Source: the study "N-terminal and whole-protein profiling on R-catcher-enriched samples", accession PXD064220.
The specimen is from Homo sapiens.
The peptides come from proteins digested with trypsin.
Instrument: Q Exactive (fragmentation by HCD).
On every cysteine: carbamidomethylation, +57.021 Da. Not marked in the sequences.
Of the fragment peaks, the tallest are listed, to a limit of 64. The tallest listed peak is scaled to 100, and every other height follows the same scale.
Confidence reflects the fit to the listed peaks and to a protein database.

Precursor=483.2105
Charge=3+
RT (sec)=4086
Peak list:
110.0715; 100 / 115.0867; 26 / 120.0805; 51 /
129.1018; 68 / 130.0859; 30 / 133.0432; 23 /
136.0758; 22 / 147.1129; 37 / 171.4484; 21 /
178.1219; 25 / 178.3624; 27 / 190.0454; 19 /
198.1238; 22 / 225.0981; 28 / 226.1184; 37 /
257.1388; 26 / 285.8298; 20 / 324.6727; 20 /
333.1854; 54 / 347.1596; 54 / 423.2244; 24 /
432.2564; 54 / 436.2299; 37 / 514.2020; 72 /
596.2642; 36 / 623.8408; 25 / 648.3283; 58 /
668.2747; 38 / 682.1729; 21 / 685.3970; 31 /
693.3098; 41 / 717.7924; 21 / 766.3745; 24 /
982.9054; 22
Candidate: HFNDPGSPCFNR
Confidence: 0.90
Formula: C62H86N20O19S
Monoisotopic mass: 1446.6099 Da
Error: -0.1 ppm
Share of listed intensity explained: 39%
Bonds covered: 5 of 11
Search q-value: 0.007
Protein's organism: Homo sapiens
Measured neutral mass: 1446.610 Da
Order not fixed by the main ion series: H1-D4, P5-G6, F10-R12
Fragment ions: imm. H = 110.0715, b4 = 514.2020, y5²⁺ = 347.1596, imm. F = 120.0805, y5 = 693.3098, b6 = 668.2747, y3 = 436.2299, y4 = 596.2642, a2 = 257.1388, imm. C(cam) = 133.0432